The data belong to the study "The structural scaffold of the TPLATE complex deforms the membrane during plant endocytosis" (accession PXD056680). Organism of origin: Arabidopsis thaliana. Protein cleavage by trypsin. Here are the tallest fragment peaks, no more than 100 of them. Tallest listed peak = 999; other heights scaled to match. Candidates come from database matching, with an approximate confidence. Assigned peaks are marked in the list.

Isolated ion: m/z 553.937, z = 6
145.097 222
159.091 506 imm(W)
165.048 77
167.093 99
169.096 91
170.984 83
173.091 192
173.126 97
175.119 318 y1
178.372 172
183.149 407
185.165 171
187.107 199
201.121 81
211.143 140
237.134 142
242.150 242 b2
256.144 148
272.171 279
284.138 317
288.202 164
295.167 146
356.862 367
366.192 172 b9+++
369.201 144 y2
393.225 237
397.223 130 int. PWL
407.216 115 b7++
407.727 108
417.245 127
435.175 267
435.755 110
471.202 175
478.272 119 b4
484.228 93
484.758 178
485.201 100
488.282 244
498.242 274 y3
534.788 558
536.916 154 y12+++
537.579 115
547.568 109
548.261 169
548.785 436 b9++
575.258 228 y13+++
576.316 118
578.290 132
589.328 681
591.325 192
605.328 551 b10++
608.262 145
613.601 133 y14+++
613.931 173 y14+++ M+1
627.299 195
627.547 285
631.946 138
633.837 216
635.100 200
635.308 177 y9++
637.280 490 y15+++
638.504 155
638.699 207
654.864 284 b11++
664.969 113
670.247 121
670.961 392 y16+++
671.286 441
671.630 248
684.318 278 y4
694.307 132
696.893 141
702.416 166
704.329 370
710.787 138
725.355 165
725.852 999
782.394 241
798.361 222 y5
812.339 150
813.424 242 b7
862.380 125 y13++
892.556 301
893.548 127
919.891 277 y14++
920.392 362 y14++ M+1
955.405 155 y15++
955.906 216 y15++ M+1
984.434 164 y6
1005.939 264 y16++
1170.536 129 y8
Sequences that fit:
1. IQVHPTHPWLVTADDSDHVSVWNWEH[Carbamidomethyl]R - 0.85
PTMs: carbamidomethylation on H26
Theoretical neutral mass: 3317.5755 Da
Intensity explained: 37%
Cleavages seen: 18 of 26
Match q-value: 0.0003
Precursor neutral mass: 3317.578 Da